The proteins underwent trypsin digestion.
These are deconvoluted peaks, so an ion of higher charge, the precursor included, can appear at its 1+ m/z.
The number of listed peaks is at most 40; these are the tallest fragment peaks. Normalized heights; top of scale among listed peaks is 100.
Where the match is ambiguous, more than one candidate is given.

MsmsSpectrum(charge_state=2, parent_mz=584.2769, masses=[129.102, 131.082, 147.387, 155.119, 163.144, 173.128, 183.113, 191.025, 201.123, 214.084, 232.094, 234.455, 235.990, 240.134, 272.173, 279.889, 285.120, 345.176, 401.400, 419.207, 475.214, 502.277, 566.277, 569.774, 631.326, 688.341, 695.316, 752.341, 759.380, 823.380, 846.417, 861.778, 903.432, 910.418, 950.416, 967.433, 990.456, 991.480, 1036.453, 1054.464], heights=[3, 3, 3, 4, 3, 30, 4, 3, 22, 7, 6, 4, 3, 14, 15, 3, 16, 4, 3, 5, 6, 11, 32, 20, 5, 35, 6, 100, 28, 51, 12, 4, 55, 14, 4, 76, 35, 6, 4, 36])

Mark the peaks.
- y2, 272.173
- y3, 419.207
- y4, 566.277
- y5, 695.316
- y6, 752.341
- y7, 823.380
- y8, 910.418
- y9, 967.433
- y10, 1054.464
- b2, 201.123
- b4, 345.176
- y4-CH4SO, 502.277
- y5-CH4SO, 631.326
- y6-CH4SO, 688.341
- y7-CH4SO, 759.380
- y8-CH4SO, 846.417
- y9-CH4SO, 903.432
- y9-NH3, 950.416
- y9-H2O++, 475.214
- y10-H2O, 1036.453
- b2-H2O, 183.113
- b3-H2O, 240.134
- a2, 173.128
- internal SGS-H2O, 214.084
- internal SGS, 232.094

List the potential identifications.
LSGSAGEFM[Oxidation]PR
How sure: 0.99

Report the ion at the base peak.
Ion: y6. m/z: 752.341. Corresponds to the last 6 residues (GEFMPR), charge 1+.

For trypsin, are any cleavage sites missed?
There are none.